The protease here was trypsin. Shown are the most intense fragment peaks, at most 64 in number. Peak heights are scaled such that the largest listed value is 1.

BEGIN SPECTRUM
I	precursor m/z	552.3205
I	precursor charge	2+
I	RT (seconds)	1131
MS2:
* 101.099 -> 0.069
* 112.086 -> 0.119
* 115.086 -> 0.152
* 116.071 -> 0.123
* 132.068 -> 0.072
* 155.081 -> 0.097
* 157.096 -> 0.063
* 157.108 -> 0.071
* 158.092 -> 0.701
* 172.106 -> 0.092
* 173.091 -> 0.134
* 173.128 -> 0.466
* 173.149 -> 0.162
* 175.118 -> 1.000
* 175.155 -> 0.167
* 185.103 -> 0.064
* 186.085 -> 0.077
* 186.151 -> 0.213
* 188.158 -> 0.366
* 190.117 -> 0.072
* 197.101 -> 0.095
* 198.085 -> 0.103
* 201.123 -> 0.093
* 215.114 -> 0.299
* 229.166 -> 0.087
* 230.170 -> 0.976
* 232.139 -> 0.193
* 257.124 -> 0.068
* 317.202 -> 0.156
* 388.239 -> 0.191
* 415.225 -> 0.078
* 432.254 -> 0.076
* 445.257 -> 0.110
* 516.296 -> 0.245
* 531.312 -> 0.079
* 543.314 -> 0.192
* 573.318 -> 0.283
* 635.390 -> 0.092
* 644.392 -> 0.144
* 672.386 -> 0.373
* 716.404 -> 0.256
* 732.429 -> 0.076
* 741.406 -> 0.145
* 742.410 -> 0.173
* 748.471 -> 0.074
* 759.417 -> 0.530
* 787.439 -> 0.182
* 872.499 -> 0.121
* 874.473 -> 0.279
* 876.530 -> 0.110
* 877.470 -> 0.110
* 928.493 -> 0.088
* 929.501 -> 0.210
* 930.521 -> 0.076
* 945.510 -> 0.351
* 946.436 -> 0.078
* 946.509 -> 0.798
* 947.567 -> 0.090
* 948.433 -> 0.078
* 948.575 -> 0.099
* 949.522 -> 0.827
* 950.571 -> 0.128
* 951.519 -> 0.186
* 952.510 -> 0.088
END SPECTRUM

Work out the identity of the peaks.
175.118 (y(1) +R) | 232.139 (y(2) +G) | 432.254 (y(4) +SI) | 716.404 (y(8)) | 787.439 (y(9) +A) | 317.202 (b(1) +[+229.1629]-S) | 388.239 (b(2) +A) | 445.257 (b(3) +G) | 516.296 (b(4) +A) | 573.318 (b(5) +G) | 672.386 (b(6) +V) | 759.417 (b(7) +S) | 872.499 (b(8) +I) | 157.108 (y(1)-H2O) | 158.092 (y(1)-NH3) | 215.114 (y(2)-NH3) | 415.225 (y(4)-NH3) | 741.406 (b(7)-H2O) | 644.392 (a(6)) | 543.314 (prec-H2O++) | 186.085 (internal GAG) | 257.124 (internal AGAG) | 112.086 (Imm-R-NH3) | 230.170 (tag ion)

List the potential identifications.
{"[+229.1629]-SAGAGVSIGR": 0.99}

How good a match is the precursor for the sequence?
m/z calculated: 552.3222. Resulting error: -3.0 ppm.

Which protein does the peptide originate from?
Glutamine synthetase (HaLaN_07426, A0A699YRG3, Haematococcus lacustris), residues 307 to 316 (other genes whose proteins hold it: 2).

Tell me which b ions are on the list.
b1, b2, b3, b4, b5, b6, b7 and b8.